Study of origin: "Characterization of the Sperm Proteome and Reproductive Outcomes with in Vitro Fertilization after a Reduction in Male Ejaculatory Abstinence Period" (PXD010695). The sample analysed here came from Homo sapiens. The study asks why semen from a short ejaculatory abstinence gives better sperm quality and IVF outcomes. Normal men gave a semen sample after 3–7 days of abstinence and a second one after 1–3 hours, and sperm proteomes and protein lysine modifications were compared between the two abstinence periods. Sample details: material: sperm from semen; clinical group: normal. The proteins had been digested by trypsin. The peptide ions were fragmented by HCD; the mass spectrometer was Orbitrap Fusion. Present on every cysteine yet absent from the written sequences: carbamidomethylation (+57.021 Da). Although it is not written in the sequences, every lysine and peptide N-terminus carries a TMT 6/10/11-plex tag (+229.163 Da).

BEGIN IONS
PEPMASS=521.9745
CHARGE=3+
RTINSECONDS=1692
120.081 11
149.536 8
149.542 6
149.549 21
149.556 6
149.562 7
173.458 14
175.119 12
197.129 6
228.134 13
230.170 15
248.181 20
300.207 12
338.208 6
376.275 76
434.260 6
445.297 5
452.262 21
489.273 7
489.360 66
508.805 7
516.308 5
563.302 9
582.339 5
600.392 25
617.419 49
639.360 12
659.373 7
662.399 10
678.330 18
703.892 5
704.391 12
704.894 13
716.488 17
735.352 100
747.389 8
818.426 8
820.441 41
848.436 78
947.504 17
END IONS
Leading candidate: GFEDGIVQLK
Match confidence: very high
Runners-up: none
PTMs: only the fixed ones
Theoretical neutral mass: 1562.9074 Da
Precursor error: -3.7 ppm
Explained intensity: 69%
Cleavages seen: 8 of 9
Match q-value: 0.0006
Organism: Homo sapiens
Residues the ladder does not order: G1-F2
Fragment assignments: {"imm(F)": 120.081, "internal VQ": 228.134, "cleaved tag": 230.170, "y1": 376.275, "b2": 434.260, "y2": 489.360, "b3": 563.302, "y3-NH3": 600.392, "y3": 617.419, "b4": 678.330, "y4": 716.488, "b5": 735.352, "a6": 820.441, "b6": 848.436, "b7": 947.504}